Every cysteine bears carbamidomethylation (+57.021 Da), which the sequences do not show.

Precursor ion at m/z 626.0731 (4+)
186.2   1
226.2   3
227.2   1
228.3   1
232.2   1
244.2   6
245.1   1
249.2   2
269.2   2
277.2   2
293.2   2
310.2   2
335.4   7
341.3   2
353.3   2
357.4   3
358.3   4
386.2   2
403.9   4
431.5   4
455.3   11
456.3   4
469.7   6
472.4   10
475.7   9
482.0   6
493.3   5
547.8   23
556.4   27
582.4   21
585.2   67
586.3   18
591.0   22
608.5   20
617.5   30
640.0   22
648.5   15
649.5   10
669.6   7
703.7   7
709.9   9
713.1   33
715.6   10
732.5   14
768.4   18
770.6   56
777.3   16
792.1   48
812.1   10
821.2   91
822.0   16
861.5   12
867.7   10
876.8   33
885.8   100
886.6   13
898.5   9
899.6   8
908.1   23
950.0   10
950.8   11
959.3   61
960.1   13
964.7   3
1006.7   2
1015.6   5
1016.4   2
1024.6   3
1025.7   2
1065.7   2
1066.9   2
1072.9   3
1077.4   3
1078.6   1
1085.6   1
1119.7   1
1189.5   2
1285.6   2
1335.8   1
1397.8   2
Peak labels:
226.2  y2-H2O
244.2  y2
269.2  b3-H2O
335.4  y7(2+)
341.3  b4-NH3
357.4  y3
358.3  b4
403.9  y8(2+)
431.5  b8(2+)
455.3  b5-NH3
456.3  b5-NH3 iso1
472.4  b5
475.7  y13(3+)
482.0  b9(2+)
547.8  y15(3+)
556.4  y6
585.2  b6
586.3  b6 iso1
591.0  y16(3+)
648.5  y12(2+)
669.6  y7
713.1  y13(2+)
715.6  y19(3+) or b7-NH3
732.5  b7
768.4  y21(3+)
770.6  y14(2+)
792.1  y22(3+)
812.1  y15-H2O(2+)
821.2  y15(2+)
861.5  b8
876.8  y16-H2O(2+)
885.8  y16(2+)
908.1  b16-H2O(2+)
950.0  y17-H2O(2+)
959.3  y17(2+)
964.7  b17-H2O(2+)
1006.7  y18-H2O(2+)
1015.6  y18(2+)
1065.7  y10
1077.4  b10
1078.6  b10 iso1
Call: KASANIFETDEETMKHIGAALPK
Match confidence: confident, 99%
Competing matches: none close
Theoretical neutral mass: 2500.2632 Da; Error: +0.0 ppm; Bonds covered: 16 of 22; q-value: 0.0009; Protein: Hit-family protein involved in cell-cycle regulation (NWMN_1729, A0A0H3K8Y9); Residues: 45-67; Order not fixed by the main ion series: S3-A4, E12-T13, M14-K15, G18-A20, P22-K23

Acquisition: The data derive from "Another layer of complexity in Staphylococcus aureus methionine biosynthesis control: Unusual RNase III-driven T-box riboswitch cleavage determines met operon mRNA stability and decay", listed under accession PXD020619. organism=Staphylococcus aureus subsp. aureus str. Newman. Conditions of this sample: strain: Newman; material: cells; medium: chemically defined medium without methionine; treatment: methionine addition after methionine deprivation; dose: 10 mM methionine. The proteins underwent trypsin digestion. Fragment tolerance: 0.5 m/z.